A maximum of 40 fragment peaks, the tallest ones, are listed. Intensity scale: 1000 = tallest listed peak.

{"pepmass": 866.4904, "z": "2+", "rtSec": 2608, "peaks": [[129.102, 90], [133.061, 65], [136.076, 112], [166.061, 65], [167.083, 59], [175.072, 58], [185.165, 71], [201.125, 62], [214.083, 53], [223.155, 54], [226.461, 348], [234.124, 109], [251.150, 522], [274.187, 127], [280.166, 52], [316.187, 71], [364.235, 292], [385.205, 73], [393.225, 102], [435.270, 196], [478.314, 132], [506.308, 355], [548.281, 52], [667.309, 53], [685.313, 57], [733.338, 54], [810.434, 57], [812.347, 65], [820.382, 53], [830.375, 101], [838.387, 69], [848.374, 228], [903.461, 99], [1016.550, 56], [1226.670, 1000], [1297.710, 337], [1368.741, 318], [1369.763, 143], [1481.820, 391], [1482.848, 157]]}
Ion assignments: 274.19 -> y2 | 733.34 -> y6 | 903.46 -> y8 | 1016.55 -> y9 | 1226.67 -> y11 | 1297.71 -> y12 | 1368.74 -> y13 | 1481.82 -> y14 | 251.15 -> b2 | 364.24 -> b3 | 435.27 -> b4 | 506.31 -> b5 | 223.16 -> a2 | 478.31 -> a5 | 393.23 -> int(HLAA)
Potential peptides:
- LHLAAPILAVSEQDVR (high, 99%)
Elemental formula: C77H130N22O23 | Precursor mass error: -1.0 ppm | Share of listed intensity explained: 63% | Bond coverage: 8 of 15 | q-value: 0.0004 | Order taken from the database: L1-H2, P6-I7, A9-V10, S11-D14, V15-R16

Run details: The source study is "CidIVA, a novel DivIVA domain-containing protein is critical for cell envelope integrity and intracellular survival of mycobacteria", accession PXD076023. Sample details: organism: Mycobacterium smegmatis; material: cell lysate immunoprecipitate; treatment: anti-FLAG pull-down; time: 12 h growth. Digest: trypsin. MS/MS on orbitrap, fragmentation by HCD.